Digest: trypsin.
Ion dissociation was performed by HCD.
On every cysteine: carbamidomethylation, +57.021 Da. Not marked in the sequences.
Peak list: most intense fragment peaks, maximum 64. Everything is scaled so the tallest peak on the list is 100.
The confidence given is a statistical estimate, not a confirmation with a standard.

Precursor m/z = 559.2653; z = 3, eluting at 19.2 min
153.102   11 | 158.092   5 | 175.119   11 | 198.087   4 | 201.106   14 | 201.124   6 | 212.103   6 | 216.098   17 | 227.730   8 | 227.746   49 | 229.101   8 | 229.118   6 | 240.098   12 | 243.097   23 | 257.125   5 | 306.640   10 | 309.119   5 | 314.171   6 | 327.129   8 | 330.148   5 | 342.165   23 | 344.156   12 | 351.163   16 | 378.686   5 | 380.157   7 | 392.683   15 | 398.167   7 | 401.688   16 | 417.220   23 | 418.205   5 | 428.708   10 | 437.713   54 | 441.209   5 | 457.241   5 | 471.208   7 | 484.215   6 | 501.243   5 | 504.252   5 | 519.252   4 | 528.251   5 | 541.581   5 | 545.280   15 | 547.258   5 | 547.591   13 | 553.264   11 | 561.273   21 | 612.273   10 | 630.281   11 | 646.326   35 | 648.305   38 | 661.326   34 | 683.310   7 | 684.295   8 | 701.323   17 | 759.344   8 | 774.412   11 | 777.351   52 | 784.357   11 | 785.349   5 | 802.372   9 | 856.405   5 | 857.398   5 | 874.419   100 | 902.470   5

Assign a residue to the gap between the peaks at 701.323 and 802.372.
That is a gap of 101.049, so it matches threonine (T) (residue mass 101.048).

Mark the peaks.
* 175.119 = y1 +R
* 417.220 = y4 +GQG
* 545.280 = y5 +Q
* 646.326 = y6 +T
* 874.419 = y8 +PM
* 437.713 = y8(2+)
* 257.125 = b2 +QQ
* 344.156 = b3 +S
* 630.281 = b6 +ASQ
* 701.323 = b7 +A
* 802.372 = b8 +T
* 158.092 = y1-17
* 528.251 = y5-17
* 856.405 = y8-18
* 857.398 = y8-17
* 428.708 = y8-18(2+)
* 240.098 = b2-17
* 327.129 = b3-17
* 398.167 = b4-17
* 484.215 = b5-18
* 612.273 = b6-18
* 683.310 = b7-18
* 684.295 = b7-17
* 784.357 = b8-18
* 785.349 = b8-17
* 553.264 = p-18(3+)
* 198.087 = int. QS-18
* 201.106 = int. PM-28
* 216.098 = int. QS
* 229.101 = int. PM
* 330.148 = int. TPM

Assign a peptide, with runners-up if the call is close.
1) QQSASQATPMTQGQGR (high)

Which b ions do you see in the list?
b2, b3, b6, b7 and b8.